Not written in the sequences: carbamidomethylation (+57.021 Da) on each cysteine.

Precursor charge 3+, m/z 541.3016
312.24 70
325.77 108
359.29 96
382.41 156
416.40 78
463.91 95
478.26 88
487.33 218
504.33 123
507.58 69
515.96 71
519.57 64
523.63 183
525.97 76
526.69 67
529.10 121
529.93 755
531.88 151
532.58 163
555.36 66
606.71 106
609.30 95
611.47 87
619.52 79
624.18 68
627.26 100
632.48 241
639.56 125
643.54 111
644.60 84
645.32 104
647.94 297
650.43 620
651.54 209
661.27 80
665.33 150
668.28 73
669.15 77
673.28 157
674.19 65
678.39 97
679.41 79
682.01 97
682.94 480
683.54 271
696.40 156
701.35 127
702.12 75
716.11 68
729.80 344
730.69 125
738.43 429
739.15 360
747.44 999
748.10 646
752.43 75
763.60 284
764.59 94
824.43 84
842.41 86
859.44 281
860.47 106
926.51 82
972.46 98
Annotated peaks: 359.29: y3 +VLK, 650.43: y5 +YK, 325.77: y5^2+, 763.60: y6 +I, 382.41: y6^2+, 463.91: y7^2+ +Y, 507.58: y8^2+ +S, 682.94: y11^2+ +TYS, 747.44: y12^2+ +E, 609.30: b5, 696.40: b6 +S, 859.44: b7 +Y, 972.46: b8 +I, 682.01: b11^2+ +YKV, 738.43: b12^2+ +L, 504.33: b4-H2O, 678.39: b6-H2O, 651.54: y5 iso1, 764.59: y6 iso1, 860.47: b7 iso1
Best match: KETYSSYIYKVLK
Probability correct: 0.99
Could also be: nothing close
Elemental formula: C77H120N16O22; Share of listed intensity explained: 42%; Bonds covered: 9 of 12; Neutral mass: 1620.883 Da; Order not fixed by the main ion series: T3-S5, Y9-K10

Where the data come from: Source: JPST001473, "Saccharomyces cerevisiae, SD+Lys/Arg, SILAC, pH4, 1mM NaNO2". The sample was obtained from Saccharomyces cerevisiae. enzyme=trypsin. These are CID spectra acquired on LTQ Orbitrap. MS2 resolution: low (0.5 m/z tolerance).